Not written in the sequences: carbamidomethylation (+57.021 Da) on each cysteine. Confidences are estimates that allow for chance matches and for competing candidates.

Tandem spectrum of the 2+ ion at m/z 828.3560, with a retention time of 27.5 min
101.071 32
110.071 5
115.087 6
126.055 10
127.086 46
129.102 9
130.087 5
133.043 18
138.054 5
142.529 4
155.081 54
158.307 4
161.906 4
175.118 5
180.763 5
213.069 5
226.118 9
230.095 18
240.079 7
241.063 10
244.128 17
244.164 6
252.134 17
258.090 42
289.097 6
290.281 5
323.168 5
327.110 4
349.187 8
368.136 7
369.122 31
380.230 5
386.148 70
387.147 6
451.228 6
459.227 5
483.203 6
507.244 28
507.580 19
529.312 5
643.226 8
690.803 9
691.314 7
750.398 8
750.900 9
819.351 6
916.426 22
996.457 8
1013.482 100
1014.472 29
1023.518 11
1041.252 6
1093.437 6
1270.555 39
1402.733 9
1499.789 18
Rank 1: CPQPCPPQQCQQK
Probability correct: 0.99
Modifications: only the fixed ones; Precursor error: -2.4 ppm; Intensity explained: 58%; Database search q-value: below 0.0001; Residues whose order the peaks leave open: C1-P2, P7-Q8, C10-K13
Explained peaks:
  1013.482 y8
  386.148 b3
  258.090 b2
  1270.555 y10
  101.071 Q immonium
  369.122 b3-17
  507.244 y8(2+)
  916.426 y7
  230.095 a2
  133.043 a1
  129.102 y1-18
  226.118 internal-PQ
  996.457 y8-17
  643.226 b5
  368.136 b3-18
  691.314 y5
  240.079 b2-18
  819.351 p-18(2+)
  451.228 internal-PPQQ
  289.097 internal-QC
  1093.437 b9
  483.203 b4
  130.087 y1-17
  323.168 internal-PQP

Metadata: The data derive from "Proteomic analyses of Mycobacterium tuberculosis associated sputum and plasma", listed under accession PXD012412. Organisms in this study: Mycobacterium tuberculosis and Homo sapiens. Recorded for this sample: extract: FASP tryptic digest. The protease used was trypsin. MS/MS on Q Exactive, fragmentation by HCD.